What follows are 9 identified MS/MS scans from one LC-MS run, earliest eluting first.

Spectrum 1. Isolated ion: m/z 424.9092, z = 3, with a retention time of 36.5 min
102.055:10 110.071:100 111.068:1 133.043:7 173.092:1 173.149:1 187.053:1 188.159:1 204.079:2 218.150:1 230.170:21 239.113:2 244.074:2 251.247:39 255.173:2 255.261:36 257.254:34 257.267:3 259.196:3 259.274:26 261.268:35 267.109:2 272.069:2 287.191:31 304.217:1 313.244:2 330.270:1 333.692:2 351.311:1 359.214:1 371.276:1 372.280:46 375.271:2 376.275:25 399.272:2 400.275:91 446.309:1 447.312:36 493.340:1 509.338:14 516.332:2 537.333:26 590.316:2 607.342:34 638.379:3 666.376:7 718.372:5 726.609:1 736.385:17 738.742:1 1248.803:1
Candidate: (+229.16)-GLHEC(+57.02)AK(+229.16)
Estimated probability: 99%
Other possibilities: none in contention
Annotated peaks: 376.28 y1, 447.31 y2, 607.34 y3, 736.39 y4, 287.19 b1, 400.28 b2, 537.33 b3, 666.38 b4, 333.69 b4^2, 590.32 y3-NH3, 718.37 y4-H2O, 259.20 a1, 372.28 a2, 509.34 a3, 638.38 a4, 239.11 internal HE-CO, 267.11 internal HE, 102.06 imm(E), 110.07 imm(H), 133.04 imm(C(cam)), 230.17 whole tag

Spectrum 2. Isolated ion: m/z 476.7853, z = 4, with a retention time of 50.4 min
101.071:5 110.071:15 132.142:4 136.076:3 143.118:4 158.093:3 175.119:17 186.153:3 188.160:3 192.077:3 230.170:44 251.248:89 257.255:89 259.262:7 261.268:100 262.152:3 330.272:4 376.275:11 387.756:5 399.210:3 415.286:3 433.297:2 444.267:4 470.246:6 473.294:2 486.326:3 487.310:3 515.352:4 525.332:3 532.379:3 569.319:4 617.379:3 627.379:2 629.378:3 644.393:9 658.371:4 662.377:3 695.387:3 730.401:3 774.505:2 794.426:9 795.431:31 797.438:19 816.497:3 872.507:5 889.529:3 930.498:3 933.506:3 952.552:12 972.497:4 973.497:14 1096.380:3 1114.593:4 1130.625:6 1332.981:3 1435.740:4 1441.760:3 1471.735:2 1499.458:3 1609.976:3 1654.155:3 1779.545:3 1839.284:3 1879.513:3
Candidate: (+229.16)-GK(+229.16)GDAQDIEK(+229.16)R
Estimated probability: 90%
Other possibilities: none in contention
Annotated peaks: 175.12 y1, 532.38 y2, 774.51 y4, 387.76 y4^2, 889.53 y5, 816.50 b4, 444.27 b5^2, 1130.63 b7, 158.09 y1-NH3, 515.35 y2-NH3, 644.39 y3-NH3, 872.51 y5-NH3, 101.07 imm(Q), 230.17 whole tag

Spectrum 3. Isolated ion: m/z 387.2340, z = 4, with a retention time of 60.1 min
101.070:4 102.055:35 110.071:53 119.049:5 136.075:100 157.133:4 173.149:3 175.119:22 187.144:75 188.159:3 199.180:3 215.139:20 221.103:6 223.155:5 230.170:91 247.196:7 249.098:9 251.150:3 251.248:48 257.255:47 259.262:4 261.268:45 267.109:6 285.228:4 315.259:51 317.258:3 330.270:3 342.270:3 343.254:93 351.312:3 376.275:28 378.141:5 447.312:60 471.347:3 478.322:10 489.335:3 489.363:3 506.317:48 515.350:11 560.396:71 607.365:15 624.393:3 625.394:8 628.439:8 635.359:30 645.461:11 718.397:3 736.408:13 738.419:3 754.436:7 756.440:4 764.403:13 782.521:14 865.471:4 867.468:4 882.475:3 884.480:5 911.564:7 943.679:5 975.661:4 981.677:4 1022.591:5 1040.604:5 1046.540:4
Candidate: (+229.16)-IYEEHLK(+229.16)R
Estimated probability: 99%
Other possibilities: none in contention
Annotated peaks: 175.12 y1, 645.46 y3, 782.52 y4, 911.56 y5, 1040.60 y6, 343.25 b1, 506.32 b2, 635.36 b3, 764.40 b4, 515.35 y2-NH3, 628.44 y3-NH3, 1022.59 y6-H2O, 315.26 a1, 478.32 a2, 607.37 a3, 736.41 a4, 223.16 internal HL-CO, 249.10 internal EH-H2O, 251.15 internal HL, 267.11 internal EH, 471.35 internal LK(+229.16), 102.06 imm(E), 110.07 imm(H), 136.08 imm(Y), 230.17 whole tag

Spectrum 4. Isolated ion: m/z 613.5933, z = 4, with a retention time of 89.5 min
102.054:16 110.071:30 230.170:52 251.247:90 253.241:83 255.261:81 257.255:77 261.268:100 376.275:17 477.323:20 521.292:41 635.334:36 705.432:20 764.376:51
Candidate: (+229.16)-YQNEPYEVHK(+229.16)DITK(+229.16)
Estimated probability: 90%
Other possibilities: none in contention
Annotated peaks: 376.28 y1, 477.32 y2, 705.43 y4, 521.29 b2, 635.33 b3, 764.38 b4, 102.05 imm(E), 110.07 imm(H), 230.17 whole tag

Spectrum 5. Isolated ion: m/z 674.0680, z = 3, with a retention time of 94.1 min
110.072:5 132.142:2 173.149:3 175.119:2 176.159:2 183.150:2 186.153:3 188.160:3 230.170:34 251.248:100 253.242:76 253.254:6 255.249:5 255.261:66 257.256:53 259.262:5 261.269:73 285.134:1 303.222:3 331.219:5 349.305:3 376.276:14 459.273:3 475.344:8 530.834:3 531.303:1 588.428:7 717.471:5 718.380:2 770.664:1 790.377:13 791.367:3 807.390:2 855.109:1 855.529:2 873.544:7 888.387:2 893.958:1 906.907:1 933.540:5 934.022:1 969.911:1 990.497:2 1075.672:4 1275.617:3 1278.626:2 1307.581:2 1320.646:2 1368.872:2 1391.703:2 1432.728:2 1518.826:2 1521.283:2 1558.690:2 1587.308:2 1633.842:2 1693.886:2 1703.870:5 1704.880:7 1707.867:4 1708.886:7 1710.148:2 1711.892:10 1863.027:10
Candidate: (+229.16)-TQTDDK(+229.16)GVELVK(+229.16)
Estimated probability: 90%
Other possibilities: none in contention
Annotated peaks: 376.28 y1, 475.34 y2, 588.43 y3, 717.47 y4, 331.22 b1, 459.27 b2, 790.38 b5, 303.22 a1, 230.17 whole tag

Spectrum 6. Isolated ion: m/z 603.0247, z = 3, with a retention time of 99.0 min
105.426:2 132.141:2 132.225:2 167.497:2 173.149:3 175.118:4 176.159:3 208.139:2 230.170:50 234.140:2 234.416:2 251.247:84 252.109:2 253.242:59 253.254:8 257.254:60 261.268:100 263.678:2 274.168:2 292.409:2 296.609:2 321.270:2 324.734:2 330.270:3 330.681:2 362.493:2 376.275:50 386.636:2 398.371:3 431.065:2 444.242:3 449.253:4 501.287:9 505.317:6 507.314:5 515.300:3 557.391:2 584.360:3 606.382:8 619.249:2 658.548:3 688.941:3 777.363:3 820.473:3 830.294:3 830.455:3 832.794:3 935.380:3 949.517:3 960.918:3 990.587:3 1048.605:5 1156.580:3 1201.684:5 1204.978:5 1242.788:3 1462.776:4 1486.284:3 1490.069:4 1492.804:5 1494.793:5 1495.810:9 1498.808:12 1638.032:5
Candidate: (+229.16)-VGDK(+229.16)EVDVMK(+229.16)
Estimated probability: 85%
Other possibilities: none in contention
Annotated peaks: 376.28 y1, 507.31 y2, 606.38 y3, 820.47 y5, 949.52 y6, 501.29 b3, 1201.68 b7, 230.17 whole tag

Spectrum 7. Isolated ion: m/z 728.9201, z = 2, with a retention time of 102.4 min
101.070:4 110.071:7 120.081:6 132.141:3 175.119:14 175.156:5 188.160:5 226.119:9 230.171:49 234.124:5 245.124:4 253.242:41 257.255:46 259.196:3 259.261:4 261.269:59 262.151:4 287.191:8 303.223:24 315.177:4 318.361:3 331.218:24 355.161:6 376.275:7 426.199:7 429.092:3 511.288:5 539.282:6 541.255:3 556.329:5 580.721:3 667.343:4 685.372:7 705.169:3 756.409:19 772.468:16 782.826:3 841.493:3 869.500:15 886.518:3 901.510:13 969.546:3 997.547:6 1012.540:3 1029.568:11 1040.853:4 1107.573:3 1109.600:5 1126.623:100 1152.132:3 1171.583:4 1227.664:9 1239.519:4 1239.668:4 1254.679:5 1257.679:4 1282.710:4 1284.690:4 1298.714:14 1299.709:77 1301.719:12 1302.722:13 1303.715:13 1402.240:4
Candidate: (+229.16)-TPQEAIQVVSR
Estimated probability: 99%
Other possibilities: none in contention
Annotated peaks: 175.12 y1, 262.15 y2, 772.47 y7, 901.51 y8, 1029.57 y9, 1126.62 y10, 331.22 b1, 556.33 b3, 685.37 b4, 756.41 b5, 869.50 b6, 997.55 b7, 1282.71 b10, 245.12 y2-NH3, 1012.54 y9-NH3, 1109.60 y10-NH3, 303.22 a1, 841.49 a6, 355.16 internal PQE, 426.20 internal PQEA, 539.28 internal PQEAI, 667.34 internal PQEAIQ, 101.07 imm(Q), 230.17 whole tag

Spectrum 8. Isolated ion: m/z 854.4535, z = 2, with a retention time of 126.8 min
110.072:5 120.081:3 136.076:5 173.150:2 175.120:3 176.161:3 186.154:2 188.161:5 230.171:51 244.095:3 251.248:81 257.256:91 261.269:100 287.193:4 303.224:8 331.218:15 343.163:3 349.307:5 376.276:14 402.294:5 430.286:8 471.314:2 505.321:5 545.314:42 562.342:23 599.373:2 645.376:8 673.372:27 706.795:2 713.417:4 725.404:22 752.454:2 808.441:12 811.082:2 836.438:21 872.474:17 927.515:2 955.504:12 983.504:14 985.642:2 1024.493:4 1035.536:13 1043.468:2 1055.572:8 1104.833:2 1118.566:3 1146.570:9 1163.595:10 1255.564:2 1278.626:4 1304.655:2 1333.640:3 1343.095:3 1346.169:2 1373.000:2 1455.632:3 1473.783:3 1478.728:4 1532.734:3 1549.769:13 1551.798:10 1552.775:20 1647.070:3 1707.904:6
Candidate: (+229.16)-TVDQYFYGEK(+229.16)
Estimated probability: 99%
Other possibilities: none in contention
Annotated peaks: 376.28 y1, 505.32 y2, 562.34 y3, 725.40 y4, 872.47 y5, 1035.54 y6, 1163.60 y7, 1278.63 y8, 331.22 b1, 430.29 b2, 545.31 b3, 673.37 b4, 836.44 b5, 983.50 b6, 1146.57 b7, 303.22 a1, 402.29 a2, 645.38 a4, 808.44 a5, 955.50 a6, 1707.90 parent, 343.16 internal VDQ, 120.08 imm(F), 136.08 imm(Y), 230.17 whole tag

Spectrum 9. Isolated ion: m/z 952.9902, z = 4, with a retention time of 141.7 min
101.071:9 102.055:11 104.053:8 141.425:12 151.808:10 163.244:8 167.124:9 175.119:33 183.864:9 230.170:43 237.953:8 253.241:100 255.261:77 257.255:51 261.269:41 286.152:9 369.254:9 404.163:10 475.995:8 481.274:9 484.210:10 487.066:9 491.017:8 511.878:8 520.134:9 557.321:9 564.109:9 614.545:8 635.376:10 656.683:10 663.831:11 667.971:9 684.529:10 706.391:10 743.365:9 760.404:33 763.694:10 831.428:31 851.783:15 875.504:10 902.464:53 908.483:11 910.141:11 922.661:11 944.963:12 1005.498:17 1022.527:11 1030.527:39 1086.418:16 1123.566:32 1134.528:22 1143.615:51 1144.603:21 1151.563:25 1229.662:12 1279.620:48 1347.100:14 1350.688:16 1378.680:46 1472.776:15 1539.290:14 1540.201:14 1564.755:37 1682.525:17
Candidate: (+229.16)-VRYEMNEQVEGLQMENEK(+229.16)LQAANTELQR
Estimated probability: 90%
Other possibilities: none in contention
Annotated peaks: 175.12 y1, 760.40 y6, 831.43 y7, 902.46 y8, 1030.53 y9, 1143.62 y10, 908.48 b5, 1022.53 b6, 1151.56 b7, 1279.62 b8, 1378.68 b9, 1564.76 b11, 286.15 y2-NH3, 743.37 y6-NH3, 1005.50 b6-NH3, 1134.53 b7-NH3, 1123.57 a7, 101.07 imm(Q), 102.06 imm(E), 104.05 imm(M), 230.17 whole tag

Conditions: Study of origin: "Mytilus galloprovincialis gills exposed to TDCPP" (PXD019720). Organism: Mytilus galloprovincialis. Conditions of this sample: run type: fraction series; material: gills; mixed conditions: control, solvent control (acetone) and TDCPP 10 µg/L at 7 and 28 days; extract: high pH reversed-phase peptide fraction; fraction: fraction 4. Cleaved with trypsin. Spectra were acquired on LTQ Orbitrap Elite.